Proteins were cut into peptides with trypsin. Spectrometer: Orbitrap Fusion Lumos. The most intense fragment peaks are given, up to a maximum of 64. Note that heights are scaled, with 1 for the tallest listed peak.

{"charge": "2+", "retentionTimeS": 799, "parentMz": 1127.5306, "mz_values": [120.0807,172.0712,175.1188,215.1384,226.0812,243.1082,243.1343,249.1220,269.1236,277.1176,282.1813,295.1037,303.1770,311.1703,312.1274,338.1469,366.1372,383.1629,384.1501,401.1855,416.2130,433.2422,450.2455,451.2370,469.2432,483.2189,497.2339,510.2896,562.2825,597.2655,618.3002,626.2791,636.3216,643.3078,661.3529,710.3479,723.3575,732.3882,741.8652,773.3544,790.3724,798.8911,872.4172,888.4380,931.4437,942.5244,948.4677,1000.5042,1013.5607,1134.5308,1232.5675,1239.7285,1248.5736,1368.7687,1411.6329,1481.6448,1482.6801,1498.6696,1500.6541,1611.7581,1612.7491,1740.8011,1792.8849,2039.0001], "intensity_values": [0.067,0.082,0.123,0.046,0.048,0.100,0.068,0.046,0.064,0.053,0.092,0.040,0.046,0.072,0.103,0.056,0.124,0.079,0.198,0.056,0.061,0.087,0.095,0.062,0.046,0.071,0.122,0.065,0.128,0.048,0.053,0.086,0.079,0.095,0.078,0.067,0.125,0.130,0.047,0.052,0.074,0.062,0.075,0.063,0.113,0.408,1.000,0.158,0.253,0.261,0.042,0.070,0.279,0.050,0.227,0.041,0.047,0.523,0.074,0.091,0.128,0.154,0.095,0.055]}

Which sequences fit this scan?
#1 NGASALEISYNGEPQSWFQR (0.99)

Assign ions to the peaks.
948.4677 → y7
1498.6696 → y12
1248.5736 → y10
1134.5308 → y9
1411.6329 → y11
384.1501 → b5-NH3
1740.8011 → y14
1612.7491 → y13 13C
723.3575 → y5
175.1188 → y1
497.2339 → b6-NH3
931.4437 → y7-NH3
312.1274 → b4-H2O
243.1082 → b3
450.2455 → y3
643.3078 → b7
1611.7581 → y13
626.2791 → b7-NH3
172.0712 → b2
636.3216 → y4
383.1629 → b5-H2O
243.1343 → internal LE
120.0807 → F immonium
226.0812 → b3-NH3
215.1384 → internal LE-CO
303.1770 → y2
1481.6448 → y12-NH3

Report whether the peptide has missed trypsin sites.
Zero missed sites.

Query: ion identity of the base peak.
m/z 948.4677 represents y7, namely the last 7 residues (PQSWFQR), charge 1+.

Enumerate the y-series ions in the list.
y1, y2, y3, y4, y5, y7, y9, y10, y11, y12, y13 and y14.